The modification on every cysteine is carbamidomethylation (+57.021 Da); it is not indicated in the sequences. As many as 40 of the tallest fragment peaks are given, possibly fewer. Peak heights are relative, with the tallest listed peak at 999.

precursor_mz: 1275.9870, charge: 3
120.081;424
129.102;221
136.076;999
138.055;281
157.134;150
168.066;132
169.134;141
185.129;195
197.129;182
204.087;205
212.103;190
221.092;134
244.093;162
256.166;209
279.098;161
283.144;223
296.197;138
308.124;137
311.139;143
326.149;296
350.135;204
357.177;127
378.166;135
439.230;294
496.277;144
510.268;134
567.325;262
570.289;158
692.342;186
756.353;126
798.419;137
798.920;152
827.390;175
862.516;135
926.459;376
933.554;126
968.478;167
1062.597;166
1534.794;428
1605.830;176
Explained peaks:
- Imm-Y, 136.076
- y14, 1534.794
- Imm-F, 120.081
- b10, 926.459
- internal PNN, 326.149
- internal PNNL, 439.230
- internal PNNLK, 567.325
- internal FY-CO, 283.144
- b3, 256.166
- internal YDA, 350.135
- b2, 185.129
- internal PN, 212.103
- internal PV, 197.129
- y15, 1605.830
- b9, 827.390
- y9, 968.478
- internal NE, 244.093
- internal YD, 279.098
- b6, 570.289
- a2, 157.134
- internal PVVAE, 496.277
- internal FY, 311.139
- internal PV-CO, 169.134
- internal PVV, 296.197
- y3-H2O, 308.124
- internal VYD, 378.166
- internal YG, 221.092
- internal ADAV, 357.177
- b8, 756.353
Matches:
1. AIAANEADAVTLDAGLVYDAYLAPNNLKPVVAEFYGS (fairly confident, 90%)
Mods: none | Formula: C174H265N41O56 | Monoisotopic mass: 3824.9149 Da | Bonds covered: 9 of 36 | Measured neutral mass: 3824.939 Da

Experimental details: Sample species: Homo sapiens. Conditions of this sample: material: plasma; extract: strong anion exchange eluate, 0.4 M NaCl, chondroitinase ABC; method: Q Exactive, HCD. Peptides were fragmented with HCD.